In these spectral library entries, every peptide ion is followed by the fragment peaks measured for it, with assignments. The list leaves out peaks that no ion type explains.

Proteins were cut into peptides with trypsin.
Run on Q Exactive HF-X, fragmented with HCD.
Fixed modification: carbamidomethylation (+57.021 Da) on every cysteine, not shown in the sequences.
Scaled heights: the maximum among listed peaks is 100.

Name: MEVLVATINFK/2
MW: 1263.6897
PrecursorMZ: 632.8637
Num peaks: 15
102.057 30 imm(E)
104.055 20 imm(M)
120.083 84 imm(F)
129.104 32 y1-H2O
233.099 37 a2
261.094 100 b2
294.186 17 y2
360.164 57 b3
408.232 18 y3
473.246 14 b4
622.370 15 y5
693.403 44 y6
792.478 41 y7
905.560 32 y8
1004.637 19 y9
Certainty: 99%

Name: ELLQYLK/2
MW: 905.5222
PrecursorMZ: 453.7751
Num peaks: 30
101.073 18 imm(Q)
102.057 12 a1
129.104 36 y1-H2O
130.088 38 y1-NH3
136.078 12 imm(Y)
147.115 86 y1
199.183 22 int LL-CO
215.142 88 a2
225.127 26 b2-H2O
227.179 12 int LL
242.154 51 int LQ
243.136 15 b2
249.163 14 int YL-CO
260.201 45 y2
264.138 7 int QY-CO
277.159 9 int YL
292.135 9 int QY
324.196 12 y5-NH3^2+
332.711 12 y5^2+
338.214 22 b3-H2O
355.240 12 int LLQ
405.219 33 int LQY
423.266 91 y3
466.273 17 b4-H2O
533.315 29 y4-H2O
534.301 68 y4-NH3
551.327 69 y4
647.383 7 y5-NH3
664.412 100 y5
777.494 6 y6
Certainty: 99%